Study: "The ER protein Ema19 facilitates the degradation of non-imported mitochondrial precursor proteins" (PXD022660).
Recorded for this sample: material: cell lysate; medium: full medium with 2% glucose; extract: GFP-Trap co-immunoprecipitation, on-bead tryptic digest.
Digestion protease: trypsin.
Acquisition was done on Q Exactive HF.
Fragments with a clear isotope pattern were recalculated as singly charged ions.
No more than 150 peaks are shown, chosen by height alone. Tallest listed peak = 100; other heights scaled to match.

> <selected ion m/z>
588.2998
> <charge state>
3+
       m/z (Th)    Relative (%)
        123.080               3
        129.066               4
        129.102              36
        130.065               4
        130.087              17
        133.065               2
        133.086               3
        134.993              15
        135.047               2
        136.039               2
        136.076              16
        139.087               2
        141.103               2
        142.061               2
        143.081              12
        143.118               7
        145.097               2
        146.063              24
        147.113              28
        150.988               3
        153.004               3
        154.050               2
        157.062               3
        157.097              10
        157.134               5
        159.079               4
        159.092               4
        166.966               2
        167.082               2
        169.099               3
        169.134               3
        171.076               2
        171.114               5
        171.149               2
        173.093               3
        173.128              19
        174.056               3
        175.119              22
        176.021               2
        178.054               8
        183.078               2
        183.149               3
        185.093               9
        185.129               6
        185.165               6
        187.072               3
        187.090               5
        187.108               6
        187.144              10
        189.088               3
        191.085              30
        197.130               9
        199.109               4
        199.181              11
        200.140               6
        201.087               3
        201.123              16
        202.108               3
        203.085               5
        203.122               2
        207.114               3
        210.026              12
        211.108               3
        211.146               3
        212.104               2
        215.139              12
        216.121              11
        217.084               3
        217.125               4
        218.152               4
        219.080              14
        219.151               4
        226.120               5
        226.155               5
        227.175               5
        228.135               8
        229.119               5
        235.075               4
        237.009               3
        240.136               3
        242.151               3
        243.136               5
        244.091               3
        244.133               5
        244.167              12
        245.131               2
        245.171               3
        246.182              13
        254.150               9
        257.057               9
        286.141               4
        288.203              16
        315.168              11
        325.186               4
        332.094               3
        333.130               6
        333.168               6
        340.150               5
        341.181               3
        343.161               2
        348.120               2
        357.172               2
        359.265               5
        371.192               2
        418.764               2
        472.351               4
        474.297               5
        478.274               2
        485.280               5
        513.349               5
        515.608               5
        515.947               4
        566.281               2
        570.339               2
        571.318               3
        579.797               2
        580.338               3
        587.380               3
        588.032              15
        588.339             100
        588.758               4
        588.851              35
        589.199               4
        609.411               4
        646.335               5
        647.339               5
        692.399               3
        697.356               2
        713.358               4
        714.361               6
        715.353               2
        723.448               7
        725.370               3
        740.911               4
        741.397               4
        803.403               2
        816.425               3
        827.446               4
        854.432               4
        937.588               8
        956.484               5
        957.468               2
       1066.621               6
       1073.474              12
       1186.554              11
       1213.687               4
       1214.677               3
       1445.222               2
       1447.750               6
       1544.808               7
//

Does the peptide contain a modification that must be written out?
Yes, namely oxidation on M5.

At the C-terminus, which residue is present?
Lysine (K)

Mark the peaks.
147.11: y1, 246.18: y2, 359.27: y3, 472.35: y4, 609.41: y5, 723.45: y6, 418.76: y7(2+), 937.59: y8, 1066.62: y9, 1213.69: y10, 1447.75: y12, 1544.81: y13, 515.61: y13(3+), 816.43: y14(2+), 219.08: b2, 129.10: y1-18, 130.09: y1-17, 191.09: a2, 478.27: int(INHL), 515.95: y13(3+) iso1

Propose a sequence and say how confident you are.
MSPSM(+15.99)FETINHLIVK
Assignment confidence: 85%
Also possible: M(+15.99)SPSMFETINHLIVK, 15%
The site of the modification is ambiguous.